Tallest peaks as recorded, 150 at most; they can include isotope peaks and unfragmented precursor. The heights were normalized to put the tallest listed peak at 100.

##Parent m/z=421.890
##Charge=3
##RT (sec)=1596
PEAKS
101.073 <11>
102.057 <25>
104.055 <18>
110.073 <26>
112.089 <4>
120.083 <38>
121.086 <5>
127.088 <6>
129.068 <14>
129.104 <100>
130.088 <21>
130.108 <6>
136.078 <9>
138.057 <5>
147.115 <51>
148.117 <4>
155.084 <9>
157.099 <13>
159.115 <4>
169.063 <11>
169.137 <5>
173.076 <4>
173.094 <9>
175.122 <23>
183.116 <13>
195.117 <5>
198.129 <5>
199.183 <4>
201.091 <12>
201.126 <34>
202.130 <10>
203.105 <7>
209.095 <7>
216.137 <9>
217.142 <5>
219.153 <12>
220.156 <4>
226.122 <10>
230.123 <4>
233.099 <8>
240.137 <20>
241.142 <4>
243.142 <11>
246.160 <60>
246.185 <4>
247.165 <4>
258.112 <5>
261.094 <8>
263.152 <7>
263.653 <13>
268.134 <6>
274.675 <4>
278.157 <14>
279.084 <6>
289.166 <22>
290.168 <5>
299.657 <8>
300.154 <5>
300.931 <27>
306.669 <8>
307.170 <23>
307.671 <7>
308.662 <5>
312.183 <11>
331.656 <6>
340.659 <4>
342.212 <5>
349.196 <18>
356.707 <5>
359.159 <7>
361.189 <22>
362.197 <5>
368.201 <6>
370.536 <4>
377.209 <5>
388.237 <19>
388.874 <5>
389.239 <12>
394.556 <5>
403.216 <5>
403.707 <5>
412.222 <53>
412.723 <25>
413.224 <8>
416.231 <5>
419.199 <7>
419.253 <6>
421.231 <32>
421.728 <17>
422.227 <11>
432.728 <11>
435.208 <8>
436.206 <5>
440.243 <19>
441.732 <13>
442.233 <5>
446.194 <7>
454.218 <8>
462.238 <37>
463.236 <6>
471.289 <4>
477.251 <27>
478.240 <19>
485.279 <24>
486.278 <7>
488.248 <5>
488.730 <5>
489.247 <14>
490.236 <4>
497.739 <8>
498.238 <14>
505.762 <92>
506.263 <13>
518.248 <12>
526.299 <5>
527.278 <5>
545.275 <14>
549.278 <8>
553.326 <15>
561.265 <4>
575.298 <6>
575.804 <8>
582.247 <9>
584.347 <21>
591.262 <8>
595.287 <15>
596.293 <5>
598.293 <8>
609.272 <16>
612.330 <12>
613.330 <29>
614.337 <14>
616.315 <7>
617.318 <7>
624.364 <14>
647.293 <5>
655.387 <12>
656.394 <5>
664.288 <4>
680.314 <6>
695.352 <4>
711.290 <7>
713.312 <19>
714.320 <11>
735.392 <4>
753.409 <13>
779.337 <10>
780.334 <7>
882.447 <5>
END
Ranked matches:
- NKIEVAM[Oxidation]TDAR 0.99
Calculated monoisotopic mass: 1262.6289 Da; Intensity explained: 19%; Bond coverage: 7 of 10; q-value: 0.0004; Protein's organism: Carnobacterium divergens; Neutral mass: 1262.648 Da; Order taken from the database: N1-E4
Annotated peaks:
175.12 y1
246.16 y2
361.19 y3
462.24 y4
609.27 y5
680.31 y6
340.66 y6++
485.28 b4
243.14 b4++
584.35 b5
655.39 b6
545.28 b10++
591.26 y5-H2O
616.32 y6-CH4SO
308.66 y6-CH4SO++
331.66 y6-H2O++
226.12 b2-NH3
102.06 immonium E
104.06 immonium M
112.09 immonium R-NH3
247.17 y2 M+1
486.28 b4 M+1
656.39 b6 M+1

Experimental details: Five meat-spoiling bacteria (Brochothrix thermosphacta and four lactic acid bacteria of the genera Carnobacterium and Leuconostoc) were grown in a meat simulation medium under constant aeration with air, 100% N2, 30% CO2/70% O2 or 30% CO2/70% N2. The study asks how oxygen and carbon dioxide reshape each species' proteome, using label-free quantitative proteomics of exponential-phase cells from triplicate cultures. The sample: material: bacterial cells; medium: meat simulation medium; time: exponential growth phase. Protein cleavage by trypsin. Note that the data were acquired on Q Exactive HF-X with HCD fragmentation.